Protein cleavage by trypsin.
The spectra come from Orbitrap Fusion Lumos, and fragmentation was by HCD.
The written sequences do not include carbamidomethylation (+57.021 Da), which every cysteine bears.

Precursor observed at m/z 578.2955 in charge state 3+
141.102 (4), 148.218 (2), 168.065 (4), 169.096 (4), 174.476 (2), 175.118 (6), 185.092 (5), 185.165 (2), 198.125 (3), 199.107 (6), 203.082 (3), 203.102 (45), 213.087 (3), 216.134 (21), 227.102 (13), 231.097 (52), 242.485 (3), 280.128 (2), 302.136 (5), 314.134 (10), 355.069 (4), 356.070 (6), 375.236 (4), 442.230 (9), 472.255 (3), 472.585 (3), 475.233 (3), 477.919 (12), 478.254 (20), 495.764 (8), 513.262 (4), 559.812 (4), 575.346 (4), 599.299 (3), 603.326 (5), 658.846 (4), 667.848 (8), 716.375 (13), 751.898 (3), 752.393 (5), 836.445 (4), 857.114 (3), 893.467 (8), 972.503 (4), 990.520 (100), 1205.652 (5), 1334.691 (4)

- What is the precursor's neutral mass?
  The m/z less the proton mass (1.00728), all multiplied by 3, is 1731.865 Da.

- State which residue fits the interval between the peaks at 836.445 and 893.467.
  The step is 57.022; glycine (G) has residue mass 57.021 and matches it.

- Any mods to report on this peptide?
  No reportable modification.

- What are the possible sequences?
  #1 TEAPESKPGSSSSLSLR, 99%

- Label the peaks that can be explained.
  {"990.520": "y_10", "231.097": "b_2", "203.102": "a_2", "216.134": "internal SK", "478.254": "y_14+++ isotope", "716.375": "y_14++", "227.102": "internal PE", "477.919": "y_14+++", "314.134": "internal PES", "442.230": "internal PESK", "495.764": "y_10++", "893.467": "y_9", "667.848": "y_13++", "199.107": "internal PE-CO", "175.118": "y_1", "1205.652": "y_12", "603.326": "y_12++", "302.136": "b_3", "972.503": "y_10-H2O", "575.346": "y_5", "559.812": "y_11++", "169.096": "internal AP", "141.102": "internal AP-CO", "836.445": "y_8", "375.236": "y_3", "658.846": "y_13-H2O++", "1334.691": "y_13", "198.125": "internal SK-H2O", "751.898": "y_15++", "213.087": "b_2-H2O"}